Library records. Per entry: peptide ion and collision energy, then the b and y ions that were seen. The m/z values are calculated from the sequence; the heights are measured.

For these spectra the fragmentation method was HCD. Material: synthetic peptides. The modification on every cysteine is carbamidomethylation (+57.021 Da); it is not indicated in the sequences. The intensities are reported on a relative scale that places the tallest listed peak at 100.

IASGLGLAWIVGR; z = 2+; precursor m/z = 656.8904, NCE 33
ion at 175.12, 8 [y1];
ion at 185.13, 24 [b2];
ion at 232.14, 14 [y2];
ion at 272.16, 5 [b3];
ion at 329.18, 14 [b4];
ion at 331.21, 13 [y3];
ion at 442.27, 1 [b5];
ion at 444.29, 16 [y4];
ion at 499.29, 7 [b6];
ion at 630.37, 33 [y5];
ion at 701.41, 51 [y6];
ion at 814.49, 22 [y7];
ion at 869.49, 2 [b9];
ion at 871.51, 100 [y8];
ion at 984.60, 14 [y9];
ion at 1041.62, 24 [y10];
ion at 1128.65, 64 [y11];
ion at 1199.69, 22 [y12]

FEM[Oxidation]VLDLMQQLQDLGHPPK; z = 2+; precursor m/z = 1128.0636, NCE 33
ion at 147.11, 13 [y1];
ion at 244.17, 24 [y2];
ion at 277.12, 11 [b2];
ion at 341.22, 100 [y3];
ion at 424.15, 49 [b3];
ion at 478.28, 6 [y4];
ion at 523.22, 15 [b4];
ion at 535.30, 13 [y5];
ion at 648.38, 5 [y6];
ion at 751.33, 13 [b6];
ion at 763.41, 8 [y7];
ion at 891.47, 11 [y8];
ion at 1004.55, 8 [y9];
ion at 1132.61, 9 [y10];
ion at 1260.67, 10 [y11];
ion at 1391.71, 12 [y12];
ion at 1619.82, 8 [y14]

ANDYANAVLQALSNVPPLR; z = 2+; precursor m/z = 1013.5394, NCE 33
ion at 175.12, 12 [y1];
ion at 186.09, 7 [b2];
ion at 301.11, 19 [b3];
ion at 385.26, 8 [y3];
ion at 464.18, 9 [b4];
ion at 482.31, 100 [y4];
ion at 535.21, 9 [b5];
ion at 581.38, 8 [y5];
ion at 649.26, 5 [b6];
ion at 695.42, 8 [y6];
ion at 720.29, 10 [b7];
ion at 782.45, 27 [y7];
ion at 819.36, 6 [b8];
ion at 895.54, 22 [y8];
ion at 932.45, 2 [b9];
ion at 966.57, 32 [y9];
ion at 1060.51, 1 [b10];
ion at 1094.63, 41 [y10];
ion at 1131.54, 3 [b11];
ion at 1207.72, 86 [y11];
ion at 1306.78, 44 [y12];
ion at 1377.82, 21 [y13];
ion at 1491.86, 23 [y14];
ion at 1544.77, 1 [b15];
ion at 1562.90, 13 [y15]

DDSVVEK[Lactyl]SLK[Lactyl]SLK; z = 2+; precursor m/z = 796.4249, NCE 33
ion at 147.11, 26 [y1];
ion at 231.06, 34 [b2];
ion at 260.20, 11 [y2];
ion at 318.09, 51 [b3];
ion at 347.23, 38 [y3];
ion at 417.16, 30 [b4];
ion at 547.34, 32 [y4];
ion at 588.35, 5 [y9++];
ion at 623.31, 3 [b10++];
ion at 645.27, 3 [b6];
ion at 660.43, 15 [y5];
ion at 747.46, 50 [y6];
ion at 947.58, 45 [y7];
ion at 1076.62, 85 [y8];
ion at 1175.69, 100 [y9];
ion at 1274.76, 9 [y10]